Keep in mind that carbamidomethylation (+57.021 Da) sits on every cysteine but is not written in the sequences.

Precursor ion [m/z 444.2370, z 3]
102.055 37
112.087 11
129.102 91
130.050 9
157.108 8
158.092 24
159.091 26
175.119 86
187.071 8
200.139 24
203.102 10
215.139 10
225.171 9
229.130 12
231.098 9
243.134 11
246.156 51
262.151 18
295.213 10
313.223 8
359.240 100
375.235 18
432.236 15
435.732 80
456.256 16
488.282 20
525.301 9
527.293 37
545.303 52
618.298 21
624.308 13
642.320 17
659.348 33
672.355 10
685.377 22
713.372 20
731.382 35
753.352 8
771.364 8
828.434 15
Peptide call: AKLQ[Deamidated]TENGELAR [fairly high, 95%]
Mods: deamidation on Q4
Formula: C55H95N17O21
Calculated monoisotopic mass: 1329.6888 Da
Protein: Myosin-6 (MYH6, P13533)
Taxon: Homo sapiens
Precursor neutral mass: 1329.689 Da
Fragment ions:
102.055 37 Imm-E
112.087 11 Imm-R-NH3
129.102 91 none
130.050 9 none
157.108 8 y1-H2O
158.092 24 y1-NH3
159.091 26 none
175.119 86 y1
187.071 8 int. GE
200.139 24 b2
203.102 10 int. Q[Deamidated]T-CO
215.139 10 int. LQ[Deamidated]-CO
225.171 9 none
229.130 12 y2-NH3
231.098 9 int. Q[Deamidated]T
243.134 11 int. LQ[Deamidated]
246.156 51 y2
262.151 18 none
295.213 10 b3-H2O
313.223 8 b3
359.240 100 y3
375.235 18 none
432.236 15 none
435.732 80 none
456.256 16 none
488.282 20 y4
525.301 9 b5-H2O
527.293 37 y5-H2O
545.303 52 y5
618.298 21 none
624.308 13 none
642.320 17 y6-NH3
659.348 33 y6
672.355 10 b6
685.377 22 none
713.372 20 none
731.382 35 none
753.352 8 none
771.364 8 y7-NH3
828.434 15 none

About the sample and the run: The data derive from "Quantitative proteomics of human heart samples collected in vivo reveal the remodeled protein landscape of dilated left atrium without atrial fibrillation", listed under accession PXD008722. Taxon: Homo sapiens. Deep label-free proteomics of cardiac biopsies taken during mitral valve surgery from patients with mitral valve regurgitation and dilated left atrium but no atrial fibrillation, comparing right atrium, left atrium and left ventricle. These runs cover only right atrial biopsies from three individuals, each pre-fractionated into 12 high-pH fractions. Recorded for this sample: material: right atrium biopsy; clinical group: mitral valve regurgitation; fraction: 9. The proteins underwent trypsin digestion. Acquisition: HCD on Q Exactive.